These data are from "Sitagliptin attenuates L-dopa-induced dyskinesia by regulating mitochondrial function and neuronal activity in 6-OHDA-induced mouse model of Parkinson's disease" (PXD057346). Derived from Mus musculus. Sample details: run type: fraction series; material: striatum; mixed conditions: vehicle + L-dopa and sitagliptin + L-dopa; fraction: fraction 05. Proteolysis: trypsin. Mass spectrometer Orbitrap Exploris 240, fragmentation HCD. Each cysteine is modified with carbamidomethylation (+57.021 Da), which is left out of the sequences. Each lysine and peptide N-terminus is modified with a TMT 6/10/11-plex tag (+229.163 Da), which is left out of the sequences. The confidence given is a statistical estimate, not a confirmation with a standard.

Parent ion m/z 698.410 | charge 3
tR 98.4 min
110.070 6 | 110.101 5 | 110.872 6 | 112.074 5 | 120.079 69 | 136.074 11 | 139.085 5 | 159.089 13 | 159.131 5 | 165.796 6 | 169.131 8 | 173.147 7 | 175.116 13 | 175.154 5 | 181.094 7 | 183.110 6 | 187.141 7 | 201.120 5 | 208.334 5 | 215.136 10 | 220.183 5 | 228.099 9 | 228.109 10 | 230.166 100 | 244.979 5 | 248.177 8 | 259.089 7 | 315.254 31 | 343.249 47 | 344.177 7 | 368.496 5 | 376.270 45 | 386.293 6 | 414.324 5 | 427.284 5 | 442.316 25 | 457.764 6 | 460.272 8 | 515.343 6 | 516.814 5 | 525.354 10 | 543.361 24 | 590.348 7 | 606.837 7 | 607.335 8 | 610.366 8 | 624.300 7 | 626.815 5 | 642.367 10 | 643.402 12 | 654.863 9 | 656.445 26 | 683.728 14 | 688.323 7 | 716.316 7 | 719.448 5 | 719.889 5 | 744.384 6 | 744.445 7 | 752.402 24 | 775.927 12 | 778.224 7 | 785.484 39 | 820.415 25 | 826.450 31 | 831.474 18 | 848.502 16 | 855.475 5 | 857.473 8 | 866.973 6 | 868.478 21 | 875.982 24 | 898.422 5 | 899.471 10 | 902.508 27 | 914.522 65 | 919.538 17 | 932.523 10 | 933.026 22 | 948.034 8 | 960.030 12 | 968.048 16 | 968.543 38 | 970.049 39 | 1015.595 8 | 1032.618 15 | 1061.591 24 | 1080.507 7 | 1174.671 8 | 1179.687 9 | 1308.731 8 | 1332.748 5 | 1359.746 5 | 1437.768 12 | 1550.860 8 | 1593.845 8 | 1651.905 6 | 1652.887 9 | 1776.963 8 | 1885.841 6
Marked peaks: 120.08 = immonium F, 183.11 = VT-18 internal, 187.14 = TL-28 internal, 201.12 = VT internal, 215.14 = TL internal, 230.17 = cleaved tag, 259.09 = EE internal, 315.25 = a1, 343.25 = b1, 344.18 = TLE internal, 376.27 = y1, 414.32 = a2, 442.32 = b2, 460.27 = y6^2+, 515.34 = y2-17, 516.81 = y7^2+, 525.35 = b3-18, 543.36 = b3, 590.35 = y8^2+, 643.40 = y3-17, 654.86 = y9^2+, 656.45 = b4, 744.45 = y4-17, 775.93 = y11^2+, 785.48 = b5, 826.45 = y12^2+, 831.47 = y5-17, 848.50 = y5, 866.97 = y13-18^2+, 875.98 = y13^2+, 902.51 = y6-17, 914.52 = b6, 919.54 = y6, 1015.60 = y7-17, 1032.62 = y7, 1061.59 = b7, 1174.67 = b8, 1179.69 = y8, 1308.73 = y9, 1332.75 = b10, 1437.77 = y10, 1550.86 = y11, 1651.91 = y12
Rank 1: LVTLEEFLASTQRK - 99%
Molecular formula: C89[13C]8H163N21[15N]2O27
Calculated mass: 2092.2298 Da
Explained intensity: 60%
Bonds covered: 11 of 13
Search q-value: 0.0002
Organism: Mus musculus
Observed mass: 2092.208 Da
Order not shown by the fragments: T11-R13